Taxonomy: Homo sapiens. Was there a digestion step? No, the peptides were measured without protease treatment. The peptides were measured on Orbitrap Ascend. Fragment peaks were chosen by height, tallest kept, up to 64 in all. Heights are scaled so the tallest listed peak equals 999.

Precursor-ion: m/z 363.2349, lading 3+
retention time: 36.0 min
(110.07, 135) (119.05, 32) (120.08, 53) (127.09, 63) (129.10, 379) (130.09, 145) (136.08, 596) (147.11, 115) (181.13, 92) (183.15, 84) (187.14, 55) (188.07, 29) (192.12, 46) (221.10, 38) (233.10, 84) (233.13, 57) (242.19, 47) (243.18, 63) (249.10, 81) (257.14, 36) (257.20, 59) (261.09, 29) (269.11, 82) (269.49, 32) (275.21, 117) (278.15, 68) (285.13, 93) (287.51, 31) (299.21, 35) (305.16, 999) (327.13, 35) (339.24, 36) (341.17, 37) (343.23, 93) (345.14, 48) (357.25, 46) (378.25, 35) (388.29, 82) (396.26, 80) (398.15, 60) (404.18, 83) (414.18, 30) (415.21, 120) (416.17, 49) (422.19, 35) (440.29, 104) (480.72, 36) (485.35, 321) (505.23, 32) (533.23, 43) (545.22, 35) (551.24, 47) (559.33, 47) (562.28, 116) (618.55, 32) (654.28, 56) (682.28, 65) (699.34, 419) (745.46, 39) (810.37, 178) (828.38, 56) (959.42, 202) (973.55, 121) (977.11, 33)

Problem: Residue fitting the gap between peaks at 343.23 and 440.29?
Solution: Observed 97.06, residue mass 97.05, matched to proline (P).

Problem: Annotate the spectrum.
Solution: immonium Y = 136.08; y1-H2O = 129.10; y4 = 485.35; y1-NH3 = 130.09; y2 = 275.21; y1 = 147.11; b4 = 440.29; b3 = 343.23; y3 = 388.29; y4++ = 243.18; y2-H2O = 257.20; y6 = 745.46; int(PLK) = 339.24

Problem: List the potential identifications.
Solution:
1) KTLPYPLKK - 0.98

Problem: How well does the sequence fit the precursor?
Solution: The computed m/z is 363.2340; the error is therefore +2.5 ppm.

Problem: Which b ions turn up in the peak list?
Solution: b3 and b4.

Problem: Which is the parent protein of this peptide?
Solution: PR domain zinc finger protein 1 (PRDM1, O75626), residues 560 to 568.

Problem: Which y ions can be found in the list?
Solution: y1, y2, y3, y4 and y6.